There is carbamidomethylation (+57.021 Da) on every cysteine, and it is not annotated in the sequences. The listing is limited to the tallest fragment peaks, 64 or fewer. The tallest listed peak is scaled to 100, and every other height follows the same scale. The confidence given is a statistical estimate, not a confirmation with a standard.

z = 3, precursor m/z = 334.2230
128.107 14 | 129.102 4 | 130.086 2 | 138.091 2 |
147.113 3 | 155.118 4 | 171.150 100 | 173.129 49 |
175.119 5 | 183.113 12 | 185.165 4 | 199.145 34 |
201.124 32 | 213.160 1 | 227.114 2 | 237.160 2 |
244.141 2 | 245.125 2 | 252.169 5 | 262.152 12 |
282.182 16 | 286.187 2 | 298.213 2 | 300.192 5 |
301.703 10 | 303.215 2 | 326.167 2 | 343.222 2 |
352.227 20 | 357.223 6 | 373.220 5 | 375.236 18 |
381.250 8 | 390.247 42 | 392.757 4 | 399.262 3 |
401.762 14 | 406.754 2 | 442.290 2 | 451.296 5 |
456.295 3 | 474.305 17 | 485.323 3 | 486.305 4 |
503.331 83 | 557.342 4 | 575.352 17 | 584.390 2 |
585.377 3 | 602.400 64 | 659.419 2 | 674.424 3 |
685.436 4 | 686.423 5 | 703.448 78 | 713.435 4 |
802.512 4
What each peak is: 147.113 -> y1 +K, 303.215 -> y2 +R, 390.247 -> y3 +S, 503.331 -> y4 +I, 252.169 -> y4^2, 602.400 -> y5 +V, 301.703 -> y5^2, 703.448 -> y6 +T, 352.227 -> y6^2, 802.512 -> y7 +V, 401.762 -> y7^2, 451.296 -> y8^2 +V, 199.145 -> b2 +VV, 298.213 -> b3 +V, 399.262 -> b4 +T, 129.102 -> y1-H2O, 130.086 -> y1-NH3, 286.187 -> y2-NH3, 373.220 -> y3-NH3, 485.323 -> y4-H2O, 486.305 -> y4-NH3, 584.390 -> y5-H2O, 585.377 -> y5-NH3, 685.436 -> y6-H2O, 686.423 -> y6-NH3, 343.222 -> y6-H2O^2, 392.757 -> y7-H2O^2, 442.290 -> y8-H2O^2, 381.250 -> b4-H2O, 171.150 -> a2, 173.129 -> int VT-CO, 183.113 -> int VT-H2O, 185.165 -> int VI-CO, 201.124 -> int VT, 213.160 -> int VI, 244.141 -> int SR, 282.182 -> int VVT-H2O, 300.192 -> int VVT, 357.223 -> int ISR, 456.295 -> int VISR
Call: VVVTVISRK
Chance of being right: 99%
Mods: none | Mass error: +3.1 ppm | Intensity explained: 85% | Backbone bonds with an ion: 8 of 8 | From protein: Villin-like protein (VILL, O15195) | Neutral mass: 999.647 Da

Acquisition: Taxon: Homo sapiens. Enzymatic digestion was performed using trypsin. Which fragmentation method? HCD.